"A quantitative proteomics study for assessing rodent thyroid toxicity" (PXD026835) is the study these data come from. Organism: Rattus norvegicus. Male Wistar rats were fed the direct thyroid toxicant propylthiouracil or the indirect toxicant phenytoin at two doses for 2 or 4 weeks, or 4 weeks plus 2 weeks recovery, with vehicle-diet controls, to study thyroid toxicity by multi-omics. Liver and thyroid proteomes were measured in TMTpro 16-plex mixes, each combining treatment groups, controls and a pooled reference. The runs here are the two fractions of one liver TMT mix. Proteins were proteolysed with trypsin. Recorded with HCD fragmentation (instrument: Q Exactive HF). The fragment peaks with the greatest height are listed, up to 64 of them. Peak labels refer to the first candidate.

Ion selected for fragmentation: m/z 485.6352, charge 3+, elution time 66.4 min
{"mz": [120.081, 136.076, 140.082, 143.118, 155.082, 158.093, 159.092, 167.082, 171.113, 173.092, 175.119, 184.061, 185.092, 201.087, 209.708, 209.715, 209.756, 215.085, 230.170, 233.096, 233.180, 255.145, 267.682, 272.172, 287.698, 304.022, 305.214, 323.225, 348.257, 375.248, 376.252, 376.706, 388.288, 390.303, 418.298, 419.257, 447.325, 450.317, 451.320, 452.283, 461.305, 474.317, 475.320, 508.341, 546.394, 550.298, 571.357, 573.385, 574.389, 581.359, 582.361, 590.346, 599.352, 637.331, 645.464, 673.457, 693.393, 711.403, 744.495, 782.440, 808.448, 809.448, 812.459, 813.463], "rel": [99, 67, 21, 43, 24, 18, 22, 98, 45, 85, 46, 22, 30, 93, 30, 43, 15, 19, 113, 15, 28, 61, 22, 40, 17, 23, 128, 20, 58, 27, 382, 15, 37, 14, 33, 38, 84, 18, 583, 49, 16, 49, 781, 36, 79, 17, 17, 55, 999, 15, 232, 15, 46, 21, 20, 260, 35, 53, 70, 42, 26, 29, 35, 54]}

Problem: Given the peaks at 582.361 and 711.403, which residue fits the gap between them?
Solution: Difference 129.042, in line with glutamate (E) (residue mass 129.043).

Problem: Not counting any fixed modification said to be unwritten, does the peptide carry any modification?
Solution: Yes, the peptide carries a TMTpro tag on the N-terminus and a TMTpro tag on K8.

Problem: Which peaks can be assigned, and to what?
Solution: 451.320 [y1 +K(tmtpro)], 582.361 [y2 +M], 711.403 [y3 +E], 782.440 [y4 +A], 376.252 [b1 +(tmtpro)-A], 475.320 [b2 +V], 574.389 [b3 +V], 673.457 [b4 +V], 744.495 [b5 +A], 693.393 [y3-H2O], 348.257 [a1], 447.325 [a2], 546.394 [a3], 645.464 [a4], 143.118 [int. VA-CO], 171.113 [int. VA], 173.092 [int. AE-CO], 201.087 [int. AE], 305.214 [whole tag]

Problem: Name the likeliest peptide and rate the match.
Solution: (tmtpro)-AVVVAEMK(tmtpro)
Assignment confidence: confident